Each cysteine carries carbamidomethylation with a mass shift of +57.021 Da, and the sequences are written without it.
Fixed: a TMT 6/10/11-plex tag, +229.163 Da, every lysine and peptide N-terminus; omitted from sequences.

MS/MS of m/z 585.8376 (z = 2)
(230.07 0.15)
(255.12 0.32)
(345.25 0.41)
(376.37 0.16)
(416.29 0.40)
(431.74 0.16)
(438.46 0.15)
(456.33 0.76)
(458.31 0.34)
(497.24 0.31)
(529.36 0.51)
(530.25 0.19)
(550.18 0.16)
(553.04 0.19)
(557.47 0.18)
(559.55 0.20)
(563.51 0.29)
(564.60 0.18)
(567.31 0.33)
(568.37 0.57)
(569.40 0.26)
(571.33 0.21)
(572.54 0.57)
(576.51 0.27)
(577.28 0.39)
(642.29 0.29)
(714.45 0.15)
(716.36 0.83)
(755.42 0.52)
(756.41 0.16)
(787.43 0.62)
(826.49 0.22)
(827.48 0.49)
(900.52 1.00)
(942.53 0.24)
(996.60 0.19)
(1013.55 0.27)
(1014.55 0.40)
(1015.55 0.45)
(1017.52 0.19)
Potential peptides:
  DALPELQR 98%
Mods: only the fixed ones
Elemental formula: C48[13C]4H88N13[15N]O16
Calculated monoisotopic mass: 1169.6607 Da
Error: -0.1 ppm
Explained intensity: 21%
Cleavages seen: 4 of 7
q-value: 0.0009
Residues whose order the peaks leave open: P4-Q7
Fragment matches:
755.42  y6+
529.36  b3+
345.25  b1+
416.29  y3+ or b2+
642.29  y5+
826.49  y7+
996.60  b7+
530.25  b3+ iso1
756.41  y6+ iso1

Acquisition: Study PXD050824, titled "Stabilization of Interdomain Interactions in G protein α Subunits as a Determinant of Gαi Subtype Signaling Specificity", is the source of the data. Origin (species): Homo sapiens. Digested with trypsin. Run on Orbitrap Fusion, fragmented with CID. MS2 resolution: low (0.5 m/z tolerance).